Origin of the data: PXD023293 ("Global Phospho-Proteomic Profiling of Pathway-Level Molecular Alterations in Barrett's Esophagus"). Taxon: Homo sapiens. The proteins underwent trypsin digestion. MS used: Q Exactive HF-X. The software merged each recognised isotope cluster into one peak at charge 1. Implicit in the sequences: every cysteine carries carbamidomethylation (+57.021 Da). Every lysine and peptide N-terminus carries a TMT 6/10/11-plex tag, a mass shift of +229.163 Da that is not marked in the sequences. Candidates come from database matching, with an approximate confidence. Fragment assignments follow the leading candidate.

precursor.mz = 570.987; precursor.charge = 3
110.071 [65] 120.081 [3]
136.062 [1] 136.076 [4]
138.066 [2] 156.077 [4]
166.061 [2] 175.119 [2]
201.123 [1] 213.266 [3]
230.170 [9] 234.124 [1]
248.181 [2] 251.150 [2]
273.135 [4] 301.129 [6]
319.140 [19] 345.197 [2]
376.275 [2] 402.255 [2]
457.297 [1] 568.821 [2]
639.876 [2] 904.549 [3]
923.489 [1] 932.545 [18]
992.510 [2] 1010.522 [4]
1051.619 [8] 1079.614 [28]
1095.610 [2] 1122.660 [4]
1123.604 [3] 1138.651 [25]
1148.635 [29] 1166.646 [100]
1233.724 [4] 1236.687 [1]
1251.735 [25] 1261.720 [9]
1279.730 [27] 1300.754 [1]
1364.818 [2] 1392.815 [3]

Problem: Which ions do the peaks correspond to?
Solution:
* 319.140 = y2 +HY
* 345.197 = b1 +D
* 402.255 = b3++ +KT
* 932.545 = b4 +E
* 1079.614 = b5 +F
* 1166.646 = b6 +S
* 1279.730 = b7 +I
* 1392.815 = b8 +I
* 301.129 = y2-H2O
* 1148.635 = b6-H2O
* 1261.720 = b7-H2O
* 904.549 = a4
* 1051.619 = a5
* 1138.651 = a6
* 1251.735 = a7
* 1364.818 = a8
* 201.123 = int. SI
* 251.150 = int. IH
* 110.071 = immonium H
* 120.081 = immonium F
* 136.076 = immonium Y
* 230.170 = cleaved tag

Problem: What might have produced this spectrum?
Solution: DKTEFSIIHY
Match probability: 0.99